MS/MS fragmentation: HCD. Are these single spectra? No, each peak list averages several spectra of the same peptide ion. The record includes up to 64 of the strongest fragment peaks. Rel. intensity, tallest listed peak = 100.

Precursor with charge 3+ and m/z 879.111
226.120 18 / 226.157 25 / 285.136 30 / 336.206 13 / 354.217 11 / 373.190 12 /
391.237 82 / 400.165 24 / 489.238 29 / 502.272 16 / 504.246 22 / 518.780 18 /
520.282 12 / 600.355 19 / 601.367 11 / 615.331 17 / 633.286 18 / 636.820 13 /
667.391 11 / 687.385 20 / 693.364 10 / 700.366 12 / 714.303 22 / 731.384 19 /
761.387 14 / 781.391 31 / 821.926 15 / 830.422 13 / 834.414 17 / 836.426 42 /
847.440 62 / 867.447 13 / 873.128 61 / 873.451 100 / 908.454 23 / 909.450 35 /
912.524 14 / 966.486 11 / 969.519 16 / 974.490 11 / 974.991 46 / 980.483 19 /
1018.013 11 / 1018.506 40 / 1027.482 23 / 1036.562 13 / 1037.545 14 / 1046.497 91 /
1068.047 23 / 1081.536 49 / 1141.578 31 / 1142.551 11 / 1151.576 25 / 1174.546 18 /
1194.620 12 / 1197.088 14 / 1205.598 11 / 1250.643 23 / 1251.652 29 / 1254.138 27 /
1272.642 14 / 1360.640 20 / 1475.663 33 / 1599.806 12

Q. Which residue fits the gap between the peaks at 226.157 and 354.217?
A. Observed difference: 128.060. Matching residue: glutamine (Q). Residue mass: 128.059.

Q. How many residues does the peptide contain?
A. Peptide length = 24 residues.

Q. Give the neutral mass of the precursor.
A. Multiplying (m/z − 1.00728) by 3 gives a neutral mass of 2634.311 Da.

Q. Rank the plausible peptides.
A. KPQFVSPGQMGN(deam)IVDKFKEGGNEK
P(correct): 99%

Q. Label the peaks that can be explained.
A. 504.246 [y5], 633.286 [y6], 761.387 [y7], 908.454 [y8], 1036.562 [y9], 518.780 [y9^2], 1151.576 [y10], 1250.643 [y11], 974.991 [y18^2], 1018.506 [y19^2], 1068.047 [y20^2], 1141.578 [y21^2], 1205.598 [y22^2], 1254.138 [y23^2], 836.426 [y23^3], 226.157 [b2], 354.217 [b3], 600.355 [b5], 687.385 [b6], 969.519 [b9], 1272.642 [b12], 636.820 [b12^2], 693.364 [b13^2], 1599.806 [b15], 731.384 [y13-NH3^2], 966.486 [y18-NH3^2], 1197.088 [y22-NH3^2], 336.206 [b3-H2O], 873.128 [p-H2O^3], 873.451 [p-NH3^3], 226.120 [internal PQ], 373.190 [internal PQF], 601.367 [b5 iso1], 1251.652 [y11 iso1]